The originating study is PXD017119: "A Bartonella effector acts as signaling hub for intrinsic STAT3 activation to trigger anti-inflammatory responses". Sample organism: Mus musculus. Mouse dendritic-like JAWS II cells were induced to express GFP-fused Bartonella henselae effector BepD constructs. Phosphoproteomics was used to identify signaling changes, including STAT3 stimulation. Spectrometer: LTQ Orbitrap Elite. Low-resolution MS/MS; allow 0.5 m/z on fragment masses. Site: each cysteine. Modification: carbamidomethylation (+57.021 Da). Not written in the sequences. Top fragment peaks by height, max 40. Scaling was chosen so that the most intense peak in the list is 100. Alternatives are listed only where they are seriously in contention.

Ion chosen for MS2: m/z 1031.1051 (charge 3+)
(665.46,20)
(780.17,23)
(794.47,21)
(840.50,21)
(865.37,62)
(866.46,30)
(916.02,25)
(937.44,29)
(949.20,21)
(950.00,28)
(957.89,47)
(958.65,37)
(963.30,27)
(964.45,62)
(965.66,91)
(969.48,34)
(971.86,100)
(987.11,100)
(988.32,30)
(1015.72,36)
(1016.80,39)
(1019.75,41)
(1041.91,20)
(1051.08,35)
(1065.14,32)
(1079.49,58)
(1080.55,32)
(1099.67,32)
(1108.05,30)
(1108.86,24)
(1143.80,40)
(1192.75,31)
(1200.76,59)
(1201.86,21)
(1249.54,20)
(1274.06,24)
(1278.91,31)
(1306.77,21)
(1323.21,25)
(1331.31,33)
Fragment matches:
665.46  y5+
780.17  b14-H3PO4++
794.47  y6+
865.37  y7+
866.46  y7+ iso1
950.00  b25-H3PO4+++ or b16++
957.89  b17-H3PO4++
964.45  y8+
969.48  y24+++
1015.72  b18-H3PO4++
1079.49  y9+
1080.55  y9+ iso1
1099.67  y18++
1108.05  y19-H3PO4++
1192.75  y20++ or y10+
1200.76  y21-H3PO4++
1249.54  y21++
1274.06  y22-H3PO4++
1306.77  y11+
1323.21  y22++
1331.31  y23-H3PO4++
Top candidate: GQM(ox)NFNADSS(ph)QHKDENIDVAENLYQK
Assignment confidence: 70%
Other contenders: GQM(ox)NFNADS(ph)SQHKDENIDVAENLYQK (confidence 30%)
The doubt is over which residue is modified.
Measured neutral mass: 3090.293 Da